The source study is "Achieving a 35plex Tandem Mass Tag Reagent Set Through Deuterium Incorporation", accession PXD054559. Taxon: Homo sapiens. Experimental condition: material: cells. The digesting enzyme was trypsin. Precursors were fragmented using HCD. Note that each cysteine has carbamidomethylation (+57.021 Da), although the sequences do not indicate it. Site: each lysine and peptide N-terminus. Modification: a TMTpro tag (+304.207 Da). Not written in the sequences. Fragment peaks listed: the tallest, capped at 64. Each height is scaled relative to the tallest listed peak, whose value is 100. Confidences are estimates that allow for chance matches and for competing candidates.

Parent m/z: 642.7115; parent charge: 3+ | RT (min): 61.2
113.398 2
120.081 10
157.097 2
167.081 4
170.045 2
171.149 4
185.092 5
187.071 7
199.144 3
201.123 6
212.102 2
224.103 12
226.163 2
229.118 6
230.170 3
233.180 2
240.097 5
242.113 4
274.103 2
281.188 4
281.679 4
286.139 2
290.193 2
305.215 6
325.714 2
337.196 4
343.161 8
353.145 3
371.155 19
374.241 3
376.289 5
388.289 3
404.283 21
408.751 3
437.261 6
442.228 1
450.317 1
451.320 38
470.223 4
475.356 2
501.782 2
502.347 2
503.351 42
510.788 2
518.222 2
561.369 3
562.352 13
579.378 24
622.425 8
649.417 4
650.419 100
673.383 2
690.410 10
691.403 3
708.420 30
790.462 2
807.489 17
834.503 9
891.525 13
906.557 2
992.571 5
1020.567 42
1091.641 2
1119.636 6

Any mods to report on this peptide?
None to report.

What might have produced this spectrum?
VVFPSGEVVEQK 99%

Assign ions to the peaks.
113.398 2 n/a
120.081 10 immonium F
157.097 2 int(PS-CO)
167.081 4 int(PS-H2O)
170.045 2 n/a
171.149 4 int(VV-CO)
185.092 5 int(PS)
187.071 7 int(GE)
199.144 3 int(VV)
201.123 6 int(EV-CO)
212.102 2 n/a
224.103 12 int(PSG-H2O)
226.163 2 y1²⁺
229.118 6 int(EV)
230.170 3 n/a
233.180 2 n/a
240.097 5 n/a
242.113 4 int(PSG)
274.103 2 int(SGE)
281.188 4 n/a
281.679 4 y2-NH3²⁺
286.139 2 int(GEV)
290.193 2 y2²⁺
305.215 6 tag ion
325.714 2 n/a
337.196 4 n/a
343.161 8 n/a
353.145 3 n/a
371.155 19 int(PSGE)
374.241 3 n/a
376.289 5 a1
388.289 3 n/a
404.283 21 b1
408.751 3 n/a
437.261 6 n/a
442.228 1 n/a
450.317 1 n/a
451.320 38 y1
470.223 4 int(PSGEV)
475.356 2 a2
501.782 2 n/a
502.347 2 n/a
503.351 42 b2
510.788 2 n/a
518.222 2 n/a
561.369 3 y2-H2O
562.352 13 y2-NH3
579.378 24 y2
622.425 8 a3
649.417 4 n/a
650.419 100 b3
673.383 2 n/a
690.410 10 y3-H2O
691.403 3 n/a
708.420 30 y3
790.462 2 y4-NH3
807.489 17 y4
834.503 9 b5
891.525 13 b6
906.557 2 y5
992.571 5 a7
1020.567 42 b7
1091.641 2 a8
1119.636 6 b8

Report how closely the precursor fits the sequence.
Theory gives m/z 642.7112; the error is then +0.4 ppm.

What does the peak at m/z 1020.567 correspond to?
The m/z 1020.567 peak is b7, meaning the first 7 residues (VVFPSGE), charge 1+.

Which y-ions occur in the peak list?
y1, y2, y3, y4 and y5.